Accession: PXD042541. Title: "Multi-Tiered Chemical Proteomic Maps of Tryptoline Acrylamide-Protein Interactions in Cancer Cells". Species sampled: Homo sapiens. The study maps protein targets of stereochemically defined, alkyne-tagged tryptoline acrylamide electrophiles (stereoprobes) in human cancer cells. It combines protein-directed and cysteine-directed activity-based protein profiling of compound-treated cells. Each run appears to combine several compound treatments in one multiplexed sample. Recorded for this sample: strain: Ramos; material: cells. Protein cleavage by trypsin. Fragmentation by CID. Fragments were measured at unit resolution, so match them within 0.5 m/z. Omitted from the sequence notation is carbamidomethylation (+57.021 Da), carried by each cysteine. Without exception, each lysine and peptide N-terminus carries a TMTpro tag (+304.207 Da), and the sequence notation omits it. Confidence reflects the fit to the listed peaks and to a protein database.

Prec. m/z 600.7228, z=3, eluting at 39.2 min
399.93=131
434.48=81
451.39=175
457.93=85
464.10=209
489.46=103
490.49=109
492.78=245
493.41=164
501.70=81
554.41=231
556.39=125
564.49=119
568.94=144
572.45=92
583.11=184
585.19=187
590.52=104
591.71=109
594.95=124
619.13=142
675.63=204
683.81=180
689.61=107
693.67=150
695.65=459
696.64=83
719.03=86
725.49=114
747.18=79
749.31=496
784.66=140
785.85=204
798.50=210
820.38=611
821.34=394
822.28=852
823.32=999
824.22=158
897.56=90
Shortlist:
- EKLQEIK 65%
- EKIQELK 25%
- QKIEELK 5%
Assignments for the first candidate: 451.39 = y1 | 490.49 = b3^2 | 554.41 = b4^2 | 564.49 = y2 | 594.95 = precursor-H2O^3 | 619.13 = b5^2 | 693.67 = y3